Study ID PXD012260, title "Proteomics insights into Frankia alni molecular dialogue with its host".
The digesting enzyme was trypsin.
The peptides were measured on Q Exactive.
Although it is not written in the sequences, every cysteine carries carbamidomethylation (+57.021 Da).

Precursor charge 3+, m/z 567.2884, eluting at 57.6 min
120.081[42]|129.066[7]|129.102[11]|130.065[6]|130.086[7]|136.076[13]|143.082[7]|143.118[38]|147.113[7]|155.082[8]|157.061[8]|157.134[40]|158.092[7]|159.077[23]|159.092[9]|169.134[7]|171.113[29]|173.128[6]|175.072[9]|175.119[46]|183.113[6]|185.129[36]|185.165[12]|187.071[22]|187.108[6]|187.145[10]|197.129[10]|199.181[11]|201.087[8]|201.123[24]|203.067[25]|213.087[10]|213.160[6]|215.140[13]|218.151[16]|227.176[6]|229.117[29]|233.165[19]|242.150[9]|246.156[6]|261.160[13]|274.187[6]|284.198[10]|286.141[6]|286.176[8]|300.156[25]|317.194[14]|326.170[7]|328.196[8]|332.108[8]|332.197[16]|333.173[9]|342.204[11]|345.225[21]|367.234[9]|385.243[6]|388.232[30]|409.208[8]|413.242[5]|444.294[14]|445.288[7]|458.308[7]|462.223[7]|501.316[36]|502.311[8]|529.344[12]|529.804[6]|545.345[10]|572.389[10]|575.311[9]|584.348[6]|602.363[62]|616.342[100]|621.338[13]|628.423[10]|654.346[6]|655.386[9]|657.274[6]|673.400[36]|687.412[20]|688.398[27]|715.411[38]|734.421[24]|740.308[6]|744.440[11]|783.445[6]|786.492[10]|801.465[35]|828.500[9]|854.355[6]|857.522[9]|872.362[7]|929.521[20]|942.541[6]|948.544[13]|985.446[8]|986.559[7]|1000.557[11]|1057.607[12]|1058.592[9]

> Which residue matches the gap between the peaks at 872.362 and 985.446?
Gap 113.084: leucine or isoleucine (L/I), residue mass 113.084.

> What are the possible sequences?
SDEPDLTNLVDLAAAR
Confidence: 99%

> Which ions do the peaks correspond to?
175.12	y1
246.16	y2
317.19	y3
388.23	y4
501.32	y5
616.34	y6
715.41	y7
828.50	y8
942.54	y9
203.07	b2
332.11	b3
657.27	b6
872.36	b8
985.45	b9
158.09	y1-NH3
740.31	b7-H2O
854.36	b8-H2O
175.07	a2
300.16	int DLA
326.17	int PDL
654.35	int PDLTNL